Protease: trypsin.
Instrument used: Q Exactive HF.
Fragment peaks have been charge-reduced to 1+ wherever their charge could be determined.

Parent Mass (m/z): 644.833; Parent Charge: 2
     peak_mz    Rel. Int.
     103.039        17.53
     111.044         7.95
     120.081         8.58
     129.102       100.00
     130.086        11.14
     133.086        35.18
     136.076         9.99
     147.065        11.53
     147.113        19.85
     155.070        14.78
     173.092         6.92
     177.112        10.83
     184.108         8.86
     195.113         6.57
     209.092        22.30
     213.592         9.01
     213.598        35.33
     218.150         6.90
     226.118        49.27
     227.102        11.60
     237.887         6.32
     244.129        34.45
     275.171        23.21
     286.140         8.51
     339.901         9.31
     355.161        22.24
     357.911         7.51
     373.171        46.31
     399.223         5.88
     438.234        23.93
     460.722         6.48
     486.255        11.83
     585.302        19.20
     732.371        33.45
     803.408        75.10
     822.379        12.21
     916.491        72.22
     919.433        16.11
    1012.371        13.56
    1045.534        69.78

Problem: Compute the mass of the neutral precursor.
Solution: That works out to 1287.651 Da: (m/z − 1.00728) × 2.

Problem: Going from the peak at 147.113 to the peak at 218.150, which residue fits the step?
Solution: Here the gap is 71.037, a match for alanine (A) with its residue mass of 71.037.

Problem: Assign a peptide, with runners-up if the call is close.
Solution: DKEIAFFYGAK [99%]

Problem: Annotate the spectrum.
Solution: {"y1": 147.113, "y2": 218.150, "y3": 275.171, "y4": 438.234, "y5": 585.302, "y6": 732.371, "y7": 803.408, "y8": 916.491, "y9": 1045.534, "b2": 244.129, "b3": 373.171, "b4": 486.255, "y1-H2O": 129.102, "y1-NH3": 130.086, "b2-H2O": 226.118, "b2-NH3": 227.102, "b3-H2O": 355.161, "imm(F)": 120.081, "imm(Y)": 136.076}